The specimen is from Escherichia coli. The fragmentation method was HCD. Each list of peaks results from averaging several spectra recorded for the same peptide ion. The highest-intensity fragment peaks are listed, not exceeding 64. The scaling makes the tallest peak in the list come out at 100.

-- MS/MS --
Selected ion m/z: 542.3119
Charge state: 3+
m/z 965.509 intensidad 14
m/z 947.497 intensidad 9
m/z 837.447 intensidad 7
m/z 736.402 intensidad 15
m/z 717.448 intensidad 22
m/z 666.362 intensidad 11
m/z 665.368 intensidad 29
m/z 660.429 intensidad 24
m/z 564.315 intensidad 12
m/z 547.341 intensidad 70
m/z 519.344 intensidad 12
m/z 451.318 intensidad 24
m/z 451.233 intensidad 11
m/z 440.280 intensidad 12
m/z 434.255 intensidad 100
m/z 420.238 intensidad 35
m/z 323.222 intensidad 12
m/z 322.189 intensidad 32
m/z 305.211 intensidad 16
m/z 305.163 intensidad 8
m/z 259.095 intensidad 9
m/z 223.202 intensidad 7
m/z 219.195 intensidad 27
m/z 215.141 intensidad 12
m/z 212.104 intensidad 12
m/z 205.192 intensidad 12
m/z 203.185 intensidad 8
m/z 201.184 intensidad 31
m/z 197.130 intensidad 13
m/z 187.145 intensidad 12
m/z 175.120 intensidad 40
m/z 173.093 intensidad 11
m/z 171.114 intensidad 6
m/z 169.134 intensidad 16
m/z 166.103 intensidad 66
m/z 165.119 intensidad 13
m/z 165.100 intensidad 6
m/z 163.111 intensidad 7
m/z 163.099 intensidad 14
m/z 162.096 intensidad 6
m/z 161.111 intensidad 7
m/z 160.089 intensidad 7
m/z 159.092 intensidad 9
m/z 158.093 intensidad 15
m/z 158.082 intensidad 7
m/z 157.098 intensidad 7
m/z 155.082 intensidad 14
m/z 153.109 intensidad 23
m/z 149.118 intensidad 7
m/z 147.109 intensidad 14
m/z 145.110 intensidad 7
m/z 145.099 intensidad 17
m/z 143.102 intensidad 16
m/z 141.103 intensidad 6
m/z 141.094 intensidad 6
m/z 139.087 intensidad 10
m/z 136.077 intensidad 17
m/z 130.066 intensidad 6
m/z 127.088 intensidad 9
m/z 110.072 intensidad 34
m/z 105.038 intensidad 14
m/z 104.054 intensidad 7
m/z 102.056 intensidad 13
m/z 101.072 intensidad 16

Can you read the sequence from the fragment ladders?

With m/z 542.3119 and charge 3+, the precursor has a neutral mass of 1623.914 Da.

The y ladder begins at 19.018 (water plus a proton) and is read from the C-terminus:
y1 175.120: +156.102 = R
y2 322.189: +147.069 = F
y3 451.233: +129.044 = E
y4 564.315: +113.082 = L/I
y5 665.368: +101.053 = T
y6 736.402: +71.034 = A
y7 837.447: +101.045 = T
y(n) 965.509: +128.062 = possibly Q, or A + G
From: last y ion; to: whole peptide (MH+); difference: 659.41 = a gap of unknown composition

Here is the b series, read from the N-terminus and starting from a proton (1.007):
b1 434.255: +433.248 = E with the terminal +304.21
b2 547.341: +113.086 = L/I
b3 660.429: +113.088 = L/I
b4 717.448: +57.019 = G

From b 717.448, y 837.447 and the neutral mass: 71.03 = A

Match = (itraq8)-EILGATATLEFR, mass (calc.) = 1623.914 Da. The mass differences alone cannot distinguish L from I.

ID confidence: firm
Peak annotations: 102.056 imm. E | 158.093 y1-NH3 | 175.120 y1 | 305.163 y2-NH3 | 305.211 cleaved tag | 322.189 y2 | 434.255 b1 | 451.233 y3 | 519.344 a2 | 547.341 b2 | 564.315 y4 | 660.429 b3 | 665.368 y5 | 666.362 y5+i | 717.448 b4 | 736.402 y6 | 837.447 y7 | 947.497 y9-H2O | 965.509 y9